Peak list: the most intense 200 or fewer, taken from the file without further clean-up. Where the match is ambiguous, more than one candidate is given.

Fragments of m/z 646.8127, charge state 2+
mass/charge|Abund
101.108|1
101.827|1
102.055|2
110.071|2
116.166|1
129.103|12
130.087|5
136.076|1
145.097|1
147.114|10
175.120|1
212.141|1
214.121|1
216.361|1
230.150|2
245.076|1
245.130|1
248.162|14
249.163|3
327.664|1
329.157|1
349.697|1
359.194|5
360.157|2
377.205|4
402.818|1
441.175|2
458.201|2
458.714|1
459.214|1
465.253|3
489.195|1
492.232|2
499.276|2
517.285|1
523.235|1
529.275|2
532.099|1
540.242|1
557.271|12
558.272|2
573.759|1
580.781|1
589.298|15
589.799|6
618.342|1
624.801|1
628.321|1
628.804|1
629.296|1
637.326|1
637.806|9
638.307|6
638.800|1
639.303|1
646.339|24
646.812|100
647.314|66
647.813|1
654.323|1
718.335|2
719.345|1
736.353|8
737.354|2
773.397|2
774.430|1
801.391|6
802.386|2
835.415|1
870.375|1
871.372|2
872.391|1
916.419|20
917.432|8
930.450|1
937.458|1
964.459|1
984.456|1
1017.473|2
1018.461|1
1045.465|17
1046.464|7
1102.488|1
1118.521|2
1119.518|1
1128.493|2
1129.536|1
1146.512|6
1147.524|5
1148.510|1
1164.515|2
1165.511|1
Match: DGREVPFDETK (99%)
Modifications: none
Bonds covered: 9 of 10
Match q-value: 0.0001
Measured neutral mass: 1291.611 Da
Order not fixed by the main ion series: G2-R3
Fragment ions: imm. K 101.108 | imm. E 102.055 | y1-H2O 129.103 | y1-NH3 130.087 | y1 147.114 | y2-H2O 230.150 | internal-DE 245.076 | internal-PF 245.130 | y2 248.162 | y2 13C 249.163 | b6²⁺ 327.664 | b3 329.157 | y3-H2O 359.194 | internal-PFD 360.157 | y3 377.205 | b4-NH3 441.175 | b4 458.201 | b8²⁺ 458.714 | b8²⁺ 13C 459.214 | y4 492.232 | b9²⁺ 523.235 | a5 529.275 | b5-NH3 540.242 | b5 557.271 | b5 13C 558.272 | b10²⁺ 573.759 | y10-NH3²⁺ 580.781 | y10²⁺ 589.298 | y10²⁺ 13C 589.799 | precursor-H2O²⁺ 637.806 | precursor-H2O²⁺ 13C 638.307 | precursor²⁺ 646.812 | precursor²⁺ 13C 647.314 | precursor²⁺ 13C2 647.813 | b6 654.323 | y6 736.353 | y6 13C 737.354 | a7 773.397 | b7 801.391 | y7 835.415 | b8 916.419 | y8 964.459 | a9 1017.473 | b9 1045.465 | b9 13C 1046.464 | a10 1118.521 | a10 13C 1119.518 | b10-H2O 1128.493 | b10 1146.512 | b10 13C 1147.524

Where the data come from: This one is from Desulfofundulus sp. TPOSR. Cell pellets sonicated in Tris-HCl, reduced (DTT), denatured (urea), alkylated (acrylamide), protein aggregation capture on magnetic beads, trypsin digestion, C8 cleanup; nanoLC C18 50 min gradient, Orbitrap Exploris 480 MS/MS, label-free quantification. Experimental condition: strain: TPOSR (DSM 110707); genome: GCF_011393055.1; material: cells; treatment: lactate (20 mM) as electron donor; time: mid-exponential phase. Enzyme used for proteolysis: trypsin. The instrument in this experiment was Orbitrap Exploris 480; ions were fragmented by HCD.